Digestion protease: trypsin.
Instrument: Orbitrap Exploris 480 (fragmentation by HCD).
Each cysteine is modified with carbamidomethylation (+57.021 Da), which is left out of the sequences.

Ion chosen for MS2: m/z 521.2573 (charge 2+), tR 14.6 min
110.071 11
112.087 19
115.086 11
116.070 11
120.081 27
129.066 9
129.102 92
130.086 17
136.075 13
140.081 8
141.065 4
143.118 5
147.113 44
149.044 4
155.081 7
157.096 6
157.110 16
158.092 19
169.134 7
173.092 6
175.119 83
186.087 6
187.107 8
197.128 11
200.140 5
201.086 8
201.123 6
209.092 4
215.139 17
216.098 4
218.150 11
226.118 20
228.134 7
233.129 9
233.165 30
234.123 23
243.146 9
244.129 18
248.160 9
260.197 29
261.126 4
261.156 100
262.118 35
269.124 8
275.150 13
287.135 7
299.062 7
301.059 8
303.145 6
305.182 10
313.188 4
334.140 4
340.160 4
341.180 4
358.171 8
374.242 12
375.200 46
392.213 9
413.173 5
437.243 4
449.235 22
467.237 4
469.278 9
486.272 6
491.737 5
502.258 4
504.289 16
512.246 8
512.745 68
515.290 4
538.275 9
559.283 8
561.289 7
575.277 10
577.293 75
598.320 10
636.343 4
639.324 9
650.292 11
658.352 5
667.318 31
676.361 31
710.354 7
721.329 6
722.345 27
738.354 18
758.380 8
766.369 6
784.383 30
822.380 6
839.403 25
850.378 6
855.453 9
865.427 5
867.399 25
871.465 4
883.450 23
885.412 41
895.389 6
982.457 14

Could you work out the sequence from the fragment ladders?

The precursor, m/z 521.2573 with charge state 2+, has neutral mass 1040.500 Da.

The y series goes from the C-terminus, and its starting value is water plus a proton (19.018):
y1 175.119: +156.101 = R
y3 375.200: +200.081 = perhaps A + E (order unknown)
y5 575.277: +200.077 = perhaps A + E (order unknown)
y6 722.345: +147.068 = F
y7 885.412: +163.067 = Y
Going from the last y ion to the whole peptide (MH+): 156.10 = R

b series from the N-terminal end, starting value H+ (1.007):
b ion 467.237: +466.230 = a gap, not read here
b ion 538.275: +71.038 = A
b ion 667.318: +129.043 = E
b ion 738.354: +71.036 = A
b ion 867.399: +129.045 = E
From the end of the b ladder to the whole peptide (MH+, less water): 156.10 = R

Peptide match RYFAEAER; calc. mass 1040.504 Da.

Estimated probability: 0.99
Marked peaks: 112.09 is Imm-R-NH3, 120.08 is Imm-F, 136.08 is Imm-Y, 158.09 is y1-NH3, 175.12 is y1, 261.13 is b4-NH3²⁺, 287.14 is y2-NH3, 303.15 is b2-NH3, 358.17 is y3-NH3, 375.20 is y3, 467.24 is b3, 512.75 is prec-NH3²⁺, 538.28 is b4, 575.28 is y5, 639.32 is a5, 650.29 is b5-NH3, 667.32 is b5, 721.33 is b6-NH3, 722.35 is y6, 738.35 is b6, 839.40 is a7, 850.38 is b7-NH3, 867.40 is b7, 885.41 is y7